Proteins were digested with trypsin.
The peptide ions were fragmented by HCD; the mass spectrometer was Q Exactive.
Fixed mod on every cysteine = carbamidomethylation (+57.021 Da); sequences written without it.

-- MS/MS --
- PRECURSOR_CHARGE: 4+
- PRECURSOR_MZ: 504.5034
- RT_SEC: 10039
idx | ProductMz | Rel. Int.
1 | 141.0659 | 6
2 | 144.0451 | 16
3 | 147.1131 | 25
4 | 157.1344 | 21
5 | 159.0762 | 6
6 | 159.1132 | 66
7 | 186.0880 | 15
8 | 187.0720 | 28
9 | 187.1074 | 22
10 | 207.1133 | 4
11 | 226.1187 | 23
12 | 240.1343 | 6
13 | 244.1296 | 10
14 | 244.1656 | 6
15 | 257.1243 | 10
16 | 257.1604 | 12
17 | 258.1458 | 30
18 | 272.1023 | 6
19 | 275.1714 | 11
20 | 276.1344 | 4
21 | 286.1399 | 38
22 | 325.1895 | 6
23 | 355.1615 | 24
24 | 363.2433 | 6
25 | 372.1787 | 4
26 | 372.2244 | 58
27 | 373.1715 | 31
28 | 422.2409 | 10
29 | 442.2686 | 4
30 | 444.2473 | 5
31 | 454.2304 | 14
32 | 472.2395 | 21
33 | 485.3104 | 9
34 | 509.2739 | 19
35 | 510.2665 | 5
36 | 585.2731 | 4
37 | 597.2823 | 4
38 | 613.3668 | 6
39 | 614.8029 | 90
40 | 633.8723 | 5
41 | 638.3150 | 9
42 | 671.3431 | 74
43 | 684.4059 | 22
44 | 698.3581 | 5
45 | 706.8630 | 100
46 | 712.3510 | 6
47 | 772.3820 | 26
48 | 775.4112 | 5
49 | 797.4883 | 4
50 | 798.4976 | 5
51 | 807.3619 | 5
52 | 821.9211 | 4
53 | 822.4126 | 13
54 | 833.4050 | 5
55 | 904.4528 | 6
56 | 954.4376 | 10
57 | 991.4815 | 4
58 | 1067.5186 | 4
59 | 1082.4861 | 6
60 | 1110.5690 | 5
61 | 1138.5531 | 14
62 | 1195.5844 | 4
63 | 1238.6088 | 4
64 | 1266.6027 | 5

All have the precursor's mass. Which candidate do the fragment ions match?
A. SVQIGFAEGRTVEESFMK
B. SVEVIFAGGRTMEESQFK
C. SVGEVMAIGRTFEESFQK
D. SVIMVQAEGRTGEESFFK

Answer C: SVGEVMAIGRTFEESFQK.

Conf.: very strong, 99%
What each peak is: 147.11 -> y1, 159.08 -> internal-GE-CO, 159.11 -> a2, 187.07 -> internal-GE, 187.11 -> b2, 226.12 -> b3-H2O, 244.13 -> b3, 257.16 -> y2-H2O, 258.15 -> y2-NH3, 275.17 -> y2, 276.13 -> internal-FQ, 286.14 -> internal-VGE, 355.16 -> b4-H2O, 373.17 -> b4, 422.24 -> y3, 444.25 -> a5, 454.23 -> b5-H2O, 472.24 -> b5, 509.27 -> y4, 585.27 -> b6-H2O, 614.80 -> y10^2, 638.32 -> y5, 671.34 -> y11^2, 706.86 -> y12^2, 772.38 -> y13^2, 821.92 -> y14^2